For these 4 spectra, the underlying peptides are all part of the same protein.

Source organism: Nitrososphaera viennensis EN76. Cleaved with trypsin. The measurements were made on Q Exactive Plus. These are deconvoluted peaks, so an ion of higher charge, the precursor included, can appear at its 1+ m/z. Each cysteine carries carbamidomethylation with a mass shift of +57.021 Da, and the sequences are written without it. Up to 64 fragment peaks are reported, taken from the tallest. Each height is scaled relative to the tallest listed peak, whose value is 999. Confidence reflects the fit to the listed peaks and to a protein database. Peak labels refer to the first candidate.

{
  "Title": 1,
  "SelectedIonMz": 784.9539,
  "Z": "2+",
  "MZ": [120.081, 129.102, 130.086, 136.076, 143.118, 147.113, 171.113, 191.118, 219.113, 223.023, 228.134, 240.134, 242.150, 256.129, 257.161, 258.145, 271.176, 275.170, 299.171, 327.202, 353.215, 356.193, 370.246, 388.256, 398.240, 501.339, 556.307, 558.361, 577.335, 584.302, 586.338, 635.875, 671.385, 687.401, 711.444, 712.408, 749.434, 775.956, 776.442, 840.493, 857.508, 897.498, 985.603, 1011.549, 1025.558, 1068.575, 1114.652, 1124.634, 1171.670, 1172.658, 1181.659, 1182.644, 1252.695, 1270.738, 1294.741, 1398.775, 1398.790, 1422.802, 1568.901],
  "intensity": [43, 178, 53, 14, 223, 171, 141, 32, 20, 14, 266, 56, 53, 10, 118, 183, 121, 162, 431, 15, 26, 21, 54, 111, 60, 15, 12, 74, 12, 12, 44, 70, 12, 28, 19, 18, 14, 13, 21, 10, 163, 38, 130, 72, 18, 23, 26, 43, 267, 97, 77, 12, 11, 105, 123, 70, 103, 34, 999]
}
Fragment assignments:
ion	m/z
y1-H2O	129.102
y1-NH3	130.086
a2	143.118
y1	147.113
b2	171.113
b3	228.134
int LQ	242.150
y2-H2O	257.161
y2-NH3	258.145
a4	271.176
y2	275.170
b4	299.171
int VGAV	327.202
y3-H2O	370.246
y3	388.256
b5	398.240
y4	501.339
a7	556.307
y5	558.361
y11-H2O(2+)	577.335
b7	584.302
y11(2+)	586.338
y12(2+)	635.875
y13(2+)	671.385
y6	687.401
b8	712.408
y15(2+)	749.434
p-H2O(2+)	775.956
p-NH3(2+)	776.442
y8-NH3	840.493
y8	857.508
y9	985.603
b11	1011.549
b12	1068.575
y10	1114.652
y11	1171.670
b13	1181.659
y12	1270.738
b14	1294.741
y14	1398.790
b15	1422.802
p	1568.901
Call: AVGAVGEKGLEGLLQK [0.99]

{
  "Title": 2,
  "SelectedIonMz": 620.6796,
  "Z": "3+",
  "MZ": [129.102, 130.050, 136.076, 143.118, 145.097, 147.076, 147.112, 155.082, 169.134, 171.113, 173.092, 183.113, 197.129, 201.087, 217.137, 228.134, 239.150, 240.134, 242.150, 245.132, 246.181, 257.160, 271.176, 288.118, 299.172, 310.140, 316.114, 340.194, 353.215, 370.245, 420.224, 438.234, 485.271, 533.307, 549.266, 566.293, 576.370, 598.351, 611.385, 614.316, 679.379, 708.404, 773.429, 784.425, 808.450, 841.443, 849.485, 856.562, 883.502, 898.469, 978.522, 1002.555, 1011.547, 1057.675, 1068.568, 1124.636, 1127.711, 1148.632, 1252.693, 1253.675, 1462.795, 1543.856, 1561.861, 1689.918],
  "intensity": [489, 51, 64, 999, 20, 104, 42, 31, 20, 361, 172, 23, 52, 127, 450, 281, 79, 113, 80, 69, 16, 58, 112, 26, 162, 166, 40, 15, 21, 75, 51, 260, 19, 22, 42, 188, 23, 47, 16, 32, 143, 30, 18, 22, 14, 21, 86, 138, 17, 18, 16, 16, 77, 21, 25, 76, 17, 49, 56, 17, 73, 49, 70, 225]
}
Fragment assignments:
ion	m/z
y1-NH3	130.050
immonium Y	136.076
a2	143.118
y1	147.076
b2	171.113
b3	228.134
int LQ	242.150
int QK	257.160
a4	271.176
b4	299.172
y2	310.140
y5(2+)	340.194
int LQK	370.245
y3-H2O	420.224
y3	438.234
int LQKY	533.307
y4-NH3	549.266
y4	566.293
y5	679.379
y7	849.485
y8	978.522
b11	1011.547
b12	1068.568
y10	1148.632
y13	1462.795
y14-H2O	1543.856
y14	1561.861
y16	1689.918
Call: AVGAVGEKGLEGLLQKYQ [0.99]

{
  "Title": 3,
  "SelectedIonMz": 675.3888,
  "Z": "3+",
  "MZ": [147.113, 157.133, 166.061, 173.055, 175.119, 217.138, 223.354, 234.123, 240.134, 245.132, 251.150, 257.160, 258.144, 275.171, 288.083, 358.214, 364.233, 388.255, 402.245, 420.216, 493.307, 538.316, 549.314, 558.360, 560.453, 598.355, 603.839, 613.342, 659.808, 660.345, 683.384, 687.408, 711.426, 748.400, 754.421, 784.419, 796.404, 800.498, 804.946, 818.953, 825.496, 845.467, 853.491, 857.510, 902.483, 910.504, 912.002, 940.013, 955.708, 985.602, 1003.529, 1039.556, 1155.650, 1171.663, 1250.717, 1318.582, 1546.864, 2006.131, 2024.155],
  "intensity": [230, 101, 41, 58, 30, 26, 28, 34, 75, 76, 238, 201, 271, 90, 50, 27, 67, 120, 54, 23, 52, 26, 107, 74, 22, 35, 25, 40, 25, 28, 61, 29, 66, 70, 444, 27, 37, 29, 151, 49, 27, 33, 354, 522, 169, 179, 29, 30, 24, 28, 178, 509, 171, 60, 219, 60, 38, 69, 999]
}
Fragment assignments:
ion	m/z
y1	147.113
a2	157.133
y2-H2O	257.160
y2-NH3	258.144
y2	275.171
y3	388.255
y9(2+)	493.307
y10-NH3(2+)	549.314
y5	558.360
b13-H2O(2+)	603.839
b7	683.384
y6	687.408
b8	754.421
y7	800.498
b17(2+)	818.953
a9	825.496
b9	853.491
y8	857.510
b10	910.504
y18-NH3(2+)	912.002
y9	985.602
b11	1039.556
y11	1171.663
p	2024.155
Call: AIDRAVGAVGEKGLEGLLQK [0.99]

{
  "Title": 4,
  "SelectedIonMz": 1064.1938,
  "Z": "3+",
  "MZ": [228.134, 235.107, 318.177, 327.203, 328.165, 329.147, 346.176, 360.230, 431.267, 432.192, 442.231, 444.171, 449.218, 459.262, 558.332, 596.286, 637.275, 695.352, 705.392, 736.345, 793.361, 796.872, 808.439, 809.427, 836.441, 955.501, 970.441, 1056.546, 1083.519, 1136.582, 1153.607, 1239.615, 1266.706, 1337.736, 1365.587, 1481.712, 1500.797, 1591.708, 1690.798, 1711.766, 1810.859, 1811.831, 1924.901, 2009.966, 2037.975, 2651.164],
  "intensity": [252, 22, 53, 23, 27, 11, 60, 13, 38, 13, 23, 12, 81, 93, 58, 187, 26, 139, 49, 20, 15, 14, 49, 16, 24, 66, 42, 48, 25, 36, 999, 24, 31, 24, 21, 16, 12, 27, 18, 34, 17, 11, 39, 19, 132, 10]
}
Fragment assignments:
ion	m/z
b2	228.134
int YA	235.107
y3	318.177
b3	327.203
int PTF-H2O	328.165
int NVD	329.147
int PTF	346.176
int FIV	360.230
y4-NH3	432.192
b4	442.231
int NVDD	444.171
y4	449.218
int IPTF	459.262
int PTFIV	558.332
y5	596.286
y6	695.352
int PTFIVF	705.392
y7	808.439
y8	955.501
y9	1056.546
y10-NH3	1136.582
y10	1153.607
b22-H2O(2+)	1239.615
y11	1266.706
y12	1337.736
y13	1500.797
b14	1591.708
b15	1690.798
b17	1924.901
a18	2009.966
b18	2037.975
Call: LNVDDNQGVAMRYDVYAIPTFIVFMNGK [0.99]

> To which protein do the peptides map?
Putative thioredoxin (trxA1, A0A060HL08).

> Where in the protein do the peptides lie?
LNVDDNQGVAMRYDVYAIPTFIVFMNGK (64-91), AIDRAVGAVGEKGLEGLLQK (92-111), AVGAVGEKGLEGLLQK (96-111), AVGAVGEKGLEGLLQKYQ (96-113).

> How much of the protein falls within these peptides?
Coverage: 50 of 113 residues, 44%.